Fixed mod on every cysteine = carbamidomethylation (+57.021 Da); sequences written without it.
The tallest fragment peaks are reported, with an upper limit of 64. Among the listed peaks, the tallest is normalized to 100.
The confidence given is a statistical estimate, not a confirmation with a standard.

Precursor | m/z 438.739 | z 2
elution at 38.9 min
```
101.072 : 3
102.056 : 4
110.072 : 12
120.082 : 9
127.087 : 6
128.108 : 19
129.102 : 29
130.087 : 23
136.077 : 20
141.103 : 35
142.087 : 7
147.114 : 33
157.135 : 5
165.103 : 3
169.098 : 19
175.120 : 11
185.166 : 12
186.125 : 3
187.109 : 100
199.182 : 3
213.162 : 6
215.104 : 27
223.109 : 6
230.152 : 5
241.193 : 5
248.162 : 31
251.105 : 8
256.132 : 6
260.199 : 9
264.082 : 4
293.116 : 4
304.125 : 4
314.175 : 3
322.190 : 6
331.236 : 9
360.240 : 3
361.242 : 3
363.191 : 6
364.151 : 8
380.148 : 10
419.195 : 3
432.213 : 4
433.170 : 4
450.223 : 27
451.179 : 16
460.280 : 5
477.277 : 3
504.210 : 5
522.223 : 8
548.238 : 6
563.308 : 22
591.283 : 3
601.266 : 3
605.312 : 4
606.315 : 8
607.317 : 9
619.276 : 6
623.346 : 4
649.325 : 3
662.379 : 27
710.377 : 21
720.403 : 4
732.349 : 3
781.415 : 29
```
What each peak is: y1-H2O (129.102); y1-NH3 (130.087); y1 (147.114); VI-CO internal (185.166); a2 (187.109); VI internal (213.162); b2 (215.104); y2-H2O (230.152); y2 (248.162); b3 (314.175); y3 (363.191); y4-H2O (432.213); y4 (450.223); y5 (563.308); y6 (662.379)
Best hit: DVVISDTK
Match probability: 0.99
Not ruled out: none
Mods: none
Monoisotopic mass: 875.4600 Da
Matched intensity: 47%
Bonds covered: 6 of 7
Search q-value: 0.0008
Measured neutral mass: 875.463 Da

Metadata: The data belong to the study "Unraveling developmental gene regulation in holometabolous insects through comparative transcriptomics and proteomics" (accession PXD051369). The specimen is from Bombyx mori. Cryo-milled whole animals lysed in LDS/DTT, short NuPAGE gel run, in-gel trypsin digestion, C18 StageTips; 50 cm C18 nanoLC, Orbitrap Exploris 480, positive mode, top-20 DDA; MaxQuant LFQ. Sample conditions: material: whole animal; time: egg, freshly laid (white); stage: egg. Enzyme used for proteolysis: trypsin. Spectra from Orbitrap Exploris 480, fragmentation method HCD.